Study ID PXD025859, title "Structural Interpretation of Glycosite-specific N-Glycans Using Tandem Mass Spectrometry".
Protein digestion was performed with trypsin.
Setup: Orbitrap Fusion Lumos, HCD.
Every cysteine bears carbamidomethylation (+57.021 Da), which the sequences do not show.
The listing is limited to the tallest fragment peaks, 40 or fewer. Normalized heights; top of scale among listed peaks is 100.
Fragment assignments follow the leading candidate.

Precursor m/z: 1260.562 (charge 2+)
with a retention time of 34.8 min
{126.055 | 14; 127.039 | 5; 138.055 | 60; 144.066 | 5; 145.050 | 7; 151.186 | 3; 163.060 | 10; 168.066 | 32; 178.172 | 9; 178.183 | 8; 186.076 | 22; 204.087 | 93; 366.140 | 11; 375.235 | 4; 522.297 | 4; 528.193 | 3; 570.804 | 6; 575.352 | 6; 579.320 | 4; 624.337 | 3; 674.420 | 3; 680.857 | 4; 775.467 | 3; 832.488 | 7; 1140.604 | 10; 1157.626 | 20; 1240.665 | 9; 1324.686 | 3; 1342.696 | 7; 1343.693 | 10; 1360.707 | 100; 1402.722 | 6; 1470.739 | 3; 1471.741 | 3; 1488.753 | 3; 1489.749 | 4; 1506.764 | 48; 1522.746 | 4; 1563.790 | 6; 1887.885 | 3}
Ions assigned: 375.235 [y3]; 575.352 [y5]; 674.420 [y6]; 775.467 [y7]; 832.488 [y8]; 522.297 [y10++]; 138.055 [HexNAc fragment]; 144.066 [HexNAc fragment]; 168.066 [HexNAc-2H2O]; 186.076 [HexNAc-H2O]; 204.087 [HexNAc]; 366.140 [HexHexNAc]; 528.193 [Hex2HexNAc]; 579.320 [Y0++]; 680.857 [Y1++]; 1157.626 [Y0]; 1360.707 [Y1]; 1506.764 [Y1+Fuc]; 1563.790 [Y2]; 1887.885 [Y4]
Suggested sequence: NPN[Glycan:HexNAc2Hex5Fuc1]GTVTVISR (confidence 90%)
Mods: an N-glycan of composition HexNAc2Hex5Fuc1 on N3
Formula: C100H170N18O56
Calculated mass: 2519.1008 Da
Share of listed intensity explained: 77%
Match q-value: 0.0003
Measured neutral mass: 2519.109 Da